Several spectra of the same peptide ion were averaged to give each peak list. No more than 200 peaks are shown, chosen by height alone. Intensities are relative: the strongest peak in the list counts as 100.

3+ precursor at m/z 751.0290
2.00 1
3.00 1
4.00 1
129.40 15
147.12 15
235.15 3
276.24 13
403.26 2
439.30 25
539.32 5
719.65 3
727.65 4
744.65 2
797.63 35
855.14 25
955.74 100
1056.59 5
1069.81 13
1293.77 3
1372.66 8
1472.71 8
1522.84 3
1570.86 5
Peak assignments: y1-H2O or y2-H2O^2+ at 129.40, y1 at 147.12, y2 at 276.24, y3 at 439.30, b13-H2O^2+ at 727.65, y13^2+ at 797.63, y14^2+ at 855.14, y16^2+ at 955.74, b10-NH3 at 1056.59, y18^2+ at 1069.81, y12 at 1522.84
Proposed peptides: {"LEVSNDADDNERLLEVYEK": "90%"}
Elemental formula: C95H151N25O38 | Calculated mass: 2250.0652 Da | Explained intensity: 87% | Stretches of unproven order: E2-V3, S4-N5, D8-V16

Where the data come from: Biological source: Zea mays. Fragmentation was done with HCD. Fragment tolerance: 0.5 m/z.